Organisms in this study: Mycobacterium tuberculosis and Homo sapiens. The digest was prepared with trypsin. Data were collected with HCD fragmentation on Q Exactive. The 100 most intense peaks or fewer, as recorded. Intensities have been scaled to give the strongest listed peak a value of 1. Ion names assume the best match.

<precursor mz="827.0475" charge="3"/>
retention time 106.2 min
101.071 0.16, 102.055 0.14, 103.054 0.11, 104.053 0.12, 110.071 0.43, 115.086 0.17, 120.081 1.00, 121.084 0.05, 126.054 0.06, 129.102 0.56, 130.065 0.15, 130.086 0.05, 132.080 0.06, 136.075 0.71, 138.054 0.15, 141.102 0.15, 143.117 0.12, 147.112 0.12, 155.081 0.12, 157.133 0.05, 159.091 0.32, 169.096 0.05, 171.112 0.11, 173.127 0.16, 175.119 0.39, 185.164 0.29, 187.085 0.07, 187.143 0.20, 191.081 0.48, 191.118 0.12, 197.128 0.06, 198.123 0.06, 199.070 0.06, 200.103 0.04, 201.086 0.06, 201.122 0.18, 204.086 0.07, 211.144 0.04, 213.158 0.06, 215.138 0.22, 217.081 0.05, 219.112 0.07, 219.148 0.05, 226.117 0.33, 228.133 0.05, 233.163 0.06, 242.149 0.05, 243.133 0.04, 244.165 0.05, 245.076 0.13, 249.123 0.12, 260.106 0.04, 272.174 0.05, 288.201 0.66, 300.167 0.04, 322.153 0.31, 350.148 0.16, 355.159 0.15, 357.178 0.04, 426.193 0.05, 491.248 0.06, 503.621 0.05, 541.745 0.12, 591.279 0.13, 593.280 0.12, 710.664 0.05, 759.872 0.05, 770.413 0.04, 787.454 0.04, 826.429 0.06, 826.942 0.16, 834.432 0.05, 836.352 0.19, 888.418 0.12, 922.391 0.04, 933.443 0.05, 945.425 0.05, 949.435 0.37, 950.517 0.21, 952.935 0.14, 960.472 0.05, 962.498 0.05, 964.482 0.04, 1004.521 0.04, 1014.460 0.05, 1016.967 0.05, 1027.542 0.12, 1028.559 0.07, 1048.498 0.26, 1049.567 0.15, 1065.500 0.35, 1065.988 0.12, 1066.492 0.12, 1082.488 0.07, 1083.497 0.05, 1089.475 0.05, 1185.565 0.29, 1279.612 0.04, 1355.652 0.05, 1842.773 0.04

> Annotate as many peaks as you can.
175.119 y1 +R, 288.201 y2 +I, 836.352 y7, 949.435 y8 +L, 1048.498 y9 +V, 1185.565 y10 +H, 593.280 y10^2, 1355.652 y12 +AV, 759.872 y13^2 +Y, 888.418 y16^2 +AGE, 952.935 y17^2 +E, 1016.967 y18^2 +Q, 1065.500 y19^2 +P, 710.664 y19^3, 350.148 b2 +YW, 922.391 b16-17^2, 322.153 a2, 355.159 int PQE, 426.193 int PQEA, 101.071 imm(Q), 102.055 imm(E), 110.071 imm(H), 136.075 imm(Y), 159.091 imm(W)

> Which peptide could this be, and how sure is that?
  YWPQEAGEYAVHVLCNSEDIR: 99%